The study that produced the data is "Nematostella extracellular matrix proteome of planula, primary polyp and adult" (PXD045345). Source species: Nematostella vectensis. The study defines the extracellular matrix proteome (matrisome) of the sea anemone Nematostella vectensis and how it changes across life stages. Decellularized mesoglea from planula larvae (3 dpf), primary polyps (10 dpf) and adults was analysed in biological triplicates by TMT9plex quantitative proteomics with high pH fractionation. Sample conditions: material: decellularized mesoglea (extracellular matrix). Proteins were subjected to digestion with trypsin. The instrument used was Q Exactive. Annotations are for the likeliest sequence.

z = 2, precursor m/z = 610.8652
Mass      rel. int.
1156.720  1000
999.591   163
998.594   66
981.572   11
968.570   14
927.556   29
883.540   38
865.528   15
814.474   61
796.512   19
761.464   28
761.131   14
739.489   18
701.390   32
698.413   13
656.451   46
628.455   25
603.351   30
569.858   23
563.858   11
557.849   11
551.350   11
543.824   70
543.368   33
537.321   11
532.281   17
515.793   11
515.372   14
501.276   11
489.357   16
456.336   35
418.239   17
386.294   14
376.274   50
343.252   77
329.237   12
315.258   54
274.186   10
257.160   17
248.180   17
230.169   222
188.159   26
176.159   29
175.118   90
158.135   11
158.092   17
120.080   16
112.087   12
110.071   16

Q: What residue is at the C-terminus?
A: Arginine [R].

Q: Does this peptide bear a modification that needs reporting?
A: Yes, list a TMT 6/10/11-plex tag on the N-terminus and oxidation on M5.

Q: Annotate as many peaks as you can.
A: 175.118 y1 +R; 274.186 y2 +V; 418.239 y4 +GS; 343.252 b1 +(tmt)-L; 456.336 b2 +L; 543.368 b3 +S; 656.451 b4 +L; 158.092 y1-17; 257.160 y2-17; 501.276 y5-64; 701.390 y7-64; 814.474 y8-64; 739.489 b5-64; 796.512 b6-64; 883.540 b7-64; 315.258 a1; 515.372 a3; 628.455 a4; 112.087 immonium R-17; 230.169 intact tag

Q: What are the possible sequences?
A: {"(tmt)-LLSLM(ox)GSVR": "99%"}